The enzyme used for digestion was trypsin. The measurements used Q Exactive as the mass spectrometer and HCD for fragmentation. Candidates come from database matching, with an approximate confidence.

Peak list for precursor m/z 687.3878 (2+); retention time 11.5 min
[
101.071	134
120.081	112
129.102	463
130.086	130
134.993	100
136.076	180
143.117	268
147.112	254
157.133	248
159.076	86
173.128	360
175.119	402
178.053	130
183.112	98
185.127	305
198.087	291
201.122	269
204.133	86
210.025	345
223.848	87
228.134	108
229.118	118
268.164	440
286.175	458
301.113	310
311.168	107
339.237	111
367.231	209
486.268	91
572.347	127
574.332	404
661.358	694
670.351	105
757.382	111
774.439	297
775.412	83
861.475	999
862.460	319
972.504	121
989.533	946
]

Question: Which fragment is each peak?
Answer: [(861.475, "y9"), (989.533, "y10"), (661.358, "y7"), (286.175, "b3"), (268.164, "b3-H2O"), (574.332, "y6"), (175.119, "y1"), (173.128, "int(TV-CO)"), (185.127, "b2"), (774.439, "y8"), (201.122, "int(TV)"), (157.133, "a2"), (367.231, "b4-H2O"), (101.071, "imm(Q)"), (972.504, "y10-NH3"), (228.134, "int(VQ)"), (183.112, "int(TV-H2O)"), (486.268, "y10-H2O++"), (159.076, "int(GT)")]

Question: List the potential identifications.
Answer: IATVQSISGTGALR
Certainty: 99%

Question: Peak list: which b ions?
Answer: b2 and b3.